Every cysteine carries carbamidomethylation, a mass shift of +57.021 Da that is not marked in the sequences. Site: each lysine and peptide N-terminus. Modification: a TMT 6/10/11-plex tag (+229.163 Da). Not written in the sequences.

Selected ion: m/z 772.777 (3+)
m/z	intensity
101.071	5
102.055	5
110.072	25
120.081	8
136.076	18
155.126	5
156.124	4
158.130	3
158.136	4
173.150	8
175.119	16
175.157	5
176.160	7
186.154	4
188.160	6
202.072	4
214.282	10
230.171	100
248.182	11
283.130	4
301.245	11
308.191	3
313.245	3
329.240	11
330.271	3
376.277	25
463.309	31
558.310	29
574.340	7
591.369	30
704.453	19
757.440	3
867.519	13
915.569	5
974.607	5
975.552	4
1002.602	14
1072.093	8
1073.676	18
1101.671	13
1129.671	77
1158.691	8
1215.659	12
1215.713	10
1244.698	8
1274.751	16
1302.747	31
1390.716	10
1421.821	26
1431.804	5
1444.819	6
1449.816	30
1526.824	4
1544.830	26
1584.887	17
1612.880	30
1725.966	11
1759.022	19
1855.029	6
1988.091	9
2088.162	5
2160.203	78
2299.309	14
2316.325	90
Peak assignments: 101.07 -> Imm-Q, 120.08 -> Imm-F, 136.08 -> Imm-Y, 230.17 -> intact tag, 301.25 -> a1+, 329.24 -> b1+, 376.28 -> y1+, 463.31 -> y2+, 558.31 -> b3+, 574.34 -> y3-NH3+, 591.37 -> y3+, 704.45 -> y4+, 867.52 -> y5+, 915.57 -> b4+, 974.61 -> a5+, 1002.60 -> b5+, 1073.68 -> a6+, 1101.67 -> b6+, 1158.69 -> b7+, 1215.66 -> y9+, 1215.71 -> b8+, 1274.75 -> a9+, 1302.75 -> b9+, 1421.82 -> a10+, 1431.80 -> b10-H2O+, 1449.82 -> b10+, 1584.89 -> a11+, 1612.88 -> b11+, 1725.97 -> b12+, 1759.02 -> y12+, 1988.09 -> y14+, 2316.33 -> p+
Peptide call: VNDKSVGGSFYLQSK, very strong
Mods: only the fixed ones
Explained intensity: 64%
Bonds covered: 13 of 14
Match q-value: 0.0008

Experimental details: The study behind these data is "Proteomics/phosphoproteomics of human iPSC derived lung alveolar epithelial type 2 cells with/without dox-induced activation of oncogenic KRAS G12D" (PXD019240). The sample material stems from Homo sapiens. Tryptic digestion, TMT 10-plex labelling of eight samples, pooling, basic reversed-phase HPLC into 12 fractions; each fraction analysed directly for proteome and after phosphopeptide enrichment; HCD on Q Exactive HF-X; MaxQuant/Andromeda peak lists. The digest was prepared with trypsin. The instrument was Q Exactive HF-X. Where isotope peaks gave a fragment's charge, it was converted to its singly charged m/z.